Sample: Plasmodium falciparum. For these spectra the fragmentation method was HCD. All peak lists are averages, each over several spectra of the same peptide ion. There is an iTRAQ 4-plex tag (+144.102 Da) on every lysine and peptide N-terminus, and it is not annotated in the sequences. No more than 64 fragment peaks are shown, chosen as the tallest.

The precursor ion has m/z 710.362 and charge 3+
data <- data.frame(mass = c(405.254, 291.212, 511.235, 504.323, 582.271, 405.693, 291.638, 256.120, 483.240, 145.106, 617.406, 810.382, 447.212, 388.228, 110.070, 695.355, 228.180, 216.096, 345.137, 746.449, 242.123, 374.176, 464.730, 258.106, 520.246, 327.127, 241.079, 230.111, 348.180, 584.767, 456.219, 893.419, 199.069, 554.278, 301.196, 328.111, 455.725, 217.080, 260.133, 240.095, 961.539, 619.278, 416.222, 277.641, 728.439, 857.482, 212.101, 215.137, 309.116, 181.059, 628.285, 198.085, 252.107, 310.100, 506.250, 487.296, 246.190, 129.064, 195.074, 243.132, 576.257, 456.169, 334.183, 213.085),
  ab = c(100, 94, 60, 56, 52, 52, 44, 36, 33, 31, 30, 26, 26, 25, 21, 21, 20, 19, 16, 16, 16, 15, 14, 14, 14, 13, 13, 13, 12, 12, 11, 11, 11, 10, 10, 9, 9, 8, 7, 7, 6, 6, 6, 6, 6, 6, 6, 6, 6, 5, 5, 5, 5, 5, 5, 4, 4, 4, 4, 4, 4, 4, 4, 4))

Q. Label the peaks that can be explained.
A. 291.212 y(1); 405.254 y(2); 504.323 y(3); 617.406 y(4); 746.449 y(5); 961.539 y(7); 260.133 b(1); 374.176 b(2); 511.235 b(3); 256.120 b(3)^2; 582.271 b(4); 291.638 b(4)^2; 695.355 b(5); 348.180 b(5)^2; 810.382 b(6); 405.693 b(6)^2; 456.219 b(7)^2; 520.246 b(8)^2; 584.767 b(9)^2; 628.285 b(10)^2; 388.228 y(2)-17; 487.296 y(3)-17; 728.439 y(5)-18; 857.482 y(6)-17; 893.419 b(7)-18; 447.212 b(7)-18^2; 576.257 b(9)-17^2; 619.278 b(10)-18^2; 483.240 a(3); 554.278 a(4); 198.085 SQ-18 internal; 199.069 DT-18 internal; 212.101 TQ-18 internal; 215.137 EL-28 internal; 216.096 SQ internal; 217.080 DT internal; 230.111 TQ internal; 240.095 QE-18 internal; 243.132 EL internal; 252.107 NH internal; 258.106 QE internal; 327.127 DTQ-18 internal; 345.137 DTQ internal; 110.070 immonium H; 145.106 tag ion

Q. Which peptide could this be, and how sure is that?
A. DNHALDTQESQELVNK
Est. probability: 0.99

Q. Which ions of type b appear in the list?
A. b1, b2, b3, b4, b5, b6, b7, b8, b9 and b10.

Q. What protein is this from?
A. DNA-(apurinic or apyrimidinic site) endonuclease (APE1, O97240), residues 55 to 70.

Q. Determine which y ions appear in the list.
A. y1, y2, y3, y4, y5 and y7.